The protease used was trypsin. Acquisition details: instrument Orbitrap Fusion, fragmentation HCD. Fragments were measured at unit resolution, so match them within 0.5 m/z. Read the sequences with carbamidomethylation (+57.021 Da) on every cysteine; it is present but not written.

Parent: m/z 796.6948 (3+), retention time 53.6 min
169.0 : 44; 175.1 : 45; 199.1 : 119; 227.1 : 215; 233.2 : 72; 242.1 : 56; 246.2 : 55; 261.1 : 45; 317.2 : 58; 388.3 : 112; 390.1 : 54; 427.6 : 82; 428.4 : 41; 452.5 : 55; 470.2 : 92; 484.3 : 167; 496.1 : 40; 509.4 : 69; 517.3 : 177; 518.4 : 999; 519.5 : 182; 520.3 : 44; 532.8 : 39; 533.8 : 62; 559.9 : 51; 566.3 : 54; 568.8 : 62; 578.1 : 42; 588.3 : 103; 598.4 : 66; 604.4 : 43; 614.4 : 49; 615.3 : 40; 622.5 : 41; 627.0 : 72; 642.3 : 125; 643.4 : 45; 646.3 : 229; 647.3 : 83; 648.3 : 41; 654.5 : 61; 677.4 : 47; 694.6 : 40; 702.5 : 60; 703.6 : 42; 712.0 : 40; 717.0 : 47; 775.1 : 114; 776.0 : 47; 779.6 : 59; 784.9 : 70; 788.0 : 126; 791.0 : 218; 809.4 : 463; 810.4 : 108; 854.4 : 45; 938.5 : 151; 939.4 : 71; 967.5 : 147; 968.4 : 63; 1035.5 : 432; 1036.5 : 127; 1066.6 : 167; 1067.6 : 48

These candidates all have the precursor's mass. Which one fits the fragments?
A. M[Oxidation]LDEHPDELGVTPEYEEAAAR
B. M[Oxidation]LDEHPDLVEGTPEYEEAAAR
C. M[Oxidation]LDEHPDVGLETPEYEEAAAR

M[Oxidation]LDEHPDLVEGTPEYEEAAAR (B). b and y ions with a match: 19 for A, 22 for B and 18 for C.

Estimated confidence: 0.99
Peak annotations: 175.1 [y1] | 246.2 [y2] | 317.2 [y3] | 388.3 [y4] | 517.3 [y5] | 646.3 [y6] | 809.4 [y7] | 938.5 [y8] | 1035.5 [y9] | 518.4 [y9^2+] | 568.8 [y10^2+] | 261.1 [b2] | 642.3 [b5] | 854.4 [b7] | 427.6 [b7^2+] | 967.5 [b8] | 484.3 [b8^2+] | 1066.6 [b9] | 533.8 [b9^2+] | 598.4 [b10^2+] | 627.0 [b11^2+] | 677.4 [b12^2+] | 588.3 [y11-H2O^2+] | 233.2 [a2] | 643.4 [b5 isotope] | 647.3 [y6 isotope] | 810.4 [y7 isotope] | 939.4 [y8 isotope] | 968.4 [b8 isotope] | 1067.6 [b9 isotope]